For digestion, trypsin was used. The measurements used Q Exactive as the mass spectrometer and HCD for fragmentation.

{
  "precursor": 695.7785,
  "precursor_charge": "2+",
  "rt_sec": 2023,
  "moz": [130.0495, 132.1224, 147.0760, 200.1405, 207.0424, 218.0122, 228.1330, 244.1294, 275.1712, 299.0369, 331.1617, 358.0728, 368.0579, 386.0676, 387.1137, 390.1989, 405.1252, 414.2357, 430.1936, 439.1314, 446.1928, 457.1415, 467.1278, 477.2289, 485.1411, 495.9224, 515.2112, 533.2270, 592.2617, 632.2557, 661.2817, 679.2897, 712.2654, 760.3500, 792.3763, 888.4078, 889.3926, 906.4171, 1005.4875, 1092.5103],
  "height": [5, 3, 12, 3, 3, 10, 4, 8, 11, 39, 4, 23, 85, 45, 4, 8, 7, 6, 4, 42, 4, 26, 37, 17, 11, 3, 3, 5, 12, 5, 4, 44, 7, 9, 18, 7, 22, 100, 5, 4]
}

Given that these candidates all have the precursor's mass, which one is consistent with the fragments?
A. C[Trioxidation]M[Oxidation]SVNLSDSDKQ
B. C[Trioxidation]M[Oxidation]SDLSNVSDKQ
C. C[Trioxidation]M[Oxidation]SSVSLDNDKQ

Answer: A (C[Trioxidation]M[Oxidation]SVNLSDSDKQ). b and y ions with a match: 14 for A, 8 for B and 7 for C.

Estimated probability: 0.90
Explained peaks:
y1+ 147.0760
y2+ 275.1712
y3+ 390.1989
y4+ 477.2289
y5+ 592.2617
y6+ 679.2897
y7+ 792.3763
y8+ 906.4171
y9+ 1005.4875
y10+ 1092.5103
b2+ 299.0369
b3+ 386.0676
b4+ 485.1411
b6+ 712.2654
y1-NH3+ 130.0495
y6-H2O+ 661.2817
y8-H2O+ 888.4078
y8-NH3+ 889.3926
b3-H2O+ 368.0579
b4-H2O+ 467.1278
a3+ 358.0728
a4+ 457.1415
int(NL-CO) 200.1405
int(NL) 228.1330
int(DK) 244.1294
int(SDK) 331.1617
int(SDSD) 405.1252
int(SVNL) 414.2357
int(NLSD) 430.1936